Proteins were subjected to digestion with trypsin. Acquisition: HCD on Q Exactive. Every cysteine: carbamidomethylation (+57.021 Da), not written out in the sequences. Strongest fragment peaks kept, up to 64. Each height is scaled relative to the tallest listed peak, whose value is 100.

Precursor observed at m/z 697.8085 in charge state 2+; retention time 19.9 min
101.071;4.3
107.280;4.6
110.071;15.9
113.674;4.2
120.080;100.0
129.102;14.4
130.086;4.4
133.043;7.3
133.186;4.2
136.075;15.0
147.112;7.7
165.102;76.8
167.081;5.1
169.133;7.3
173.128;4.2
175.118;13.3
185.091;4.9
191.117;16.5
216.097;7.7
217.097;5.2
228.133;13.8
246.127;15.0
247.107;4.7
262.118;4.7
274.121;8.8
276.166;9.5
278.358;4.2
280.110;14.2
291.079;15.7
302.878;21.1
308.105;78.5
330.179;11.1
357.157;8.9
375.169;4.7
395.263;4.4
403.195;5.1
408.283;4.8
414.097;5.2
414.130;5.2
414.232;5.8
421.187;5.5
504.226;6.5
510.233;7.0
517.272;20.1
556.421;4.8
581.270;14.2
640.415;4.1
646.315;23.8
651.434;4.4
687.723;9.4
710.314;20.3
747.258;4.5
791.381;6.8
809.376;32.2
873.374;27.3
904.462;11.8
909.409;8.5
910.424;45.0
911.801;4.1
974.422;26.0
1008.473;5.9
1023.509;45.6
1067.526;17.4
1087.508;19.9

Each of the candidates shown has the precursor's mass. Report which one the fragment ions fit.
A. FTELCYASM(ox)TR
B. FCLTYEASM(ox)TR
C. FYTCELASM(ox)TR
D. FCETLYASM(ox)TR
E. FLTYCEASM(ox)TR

Choice B, FCLTYEASM(ox)TR. The matched b and y ions number 4 for A, 10 for B, 4 for C, 6 for D and 5 for E.

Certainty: very strong, 99%
Identified fragments: immonium F at 120.080, immonium C(cam) at 133.043, immonium Y at 136.075, y1 at 175.118, y2 at 276.166, a2 at 280.110, b2 at 308.105, int. CLT-H2O at 357.157, int. CLT at 375.169, b3 at 421.187, b4-H2O at 504.226, y4 at 510.233, y5-CH4SO at 517.272, y5 at 581.270, y6-CH4SO at 646.315, y6 at 710.314, y7-CH4SO at 809.376, y7 at 873.374, y8-CH4SO at 910.424, y8 at 974.422, y9-CH4SO at 1023.509, y9 at 1087.508